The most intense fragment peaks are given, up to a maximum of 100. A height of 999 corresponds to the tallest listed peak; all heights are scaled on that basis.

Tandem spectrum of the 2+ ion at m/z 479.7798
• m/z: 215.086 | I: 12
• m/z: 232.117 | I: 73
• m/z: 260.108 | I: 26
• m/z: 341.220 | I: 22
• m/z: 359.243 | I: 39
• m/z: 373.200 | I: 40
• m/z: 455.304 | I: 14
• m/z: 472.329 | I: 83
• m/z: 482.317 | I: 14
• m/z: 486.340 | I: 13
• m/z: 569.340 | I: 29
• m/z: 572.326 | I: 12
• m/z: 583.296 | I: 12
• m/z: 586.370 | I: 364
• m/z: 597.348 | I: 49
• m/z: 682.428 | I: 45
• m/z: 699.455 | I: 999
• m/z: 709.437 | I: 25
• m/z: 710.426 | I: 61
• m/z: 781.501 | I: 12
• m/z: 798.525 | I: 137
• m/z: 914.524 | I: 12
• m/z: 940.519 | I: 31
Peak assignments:
* 699.455 = y6
* 586.370 = y5
* 798.525 = y7
* 472.329 = y4
* 682.428 = y6-NH3
* 359.243 = y3
* 569.340 = y5-NH3
* 260.108 = b2
* 341.220 = internal LNI
* 455.304 = y4-NH3
* 781.501 = y7-NH3
* 583.296 = b5-NH3
ID: C[+57.0215]VLNIIAR
Probability: 99%
Error: +2.2 ppm
Backbone bonds with an ion: 5 of 7
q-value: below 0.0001
Neutral mass: 957.545 Da
Stretches of unproven order: I6-R8

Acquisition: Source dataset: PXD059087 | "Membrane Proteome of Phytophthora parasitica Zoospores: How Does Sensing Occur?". The biological source of the sample is Phytophthora nicotianae. Flagella and cell bodies separated, membrane proteins enriched (Mem-PER kit), SDS-PAGE gel bands trypsin-digested, C18 desalted; nanoElute C18 Aurora column, timsTOF Pro, positive DDA-PASEF, PEAKS label-free quantification. The sample: material: zoospore flagella membrane fraction; time: zoospore stage; medium: V8 liquid medium, then 2% water agar for 7 days, zoospores released in water; extract: membrane-enriched (Mem-PER), SDS-PAGE gel band in-gel tryptic digest. Digestion protease: trypsin. Mass spectrometer: timsTOF Pro.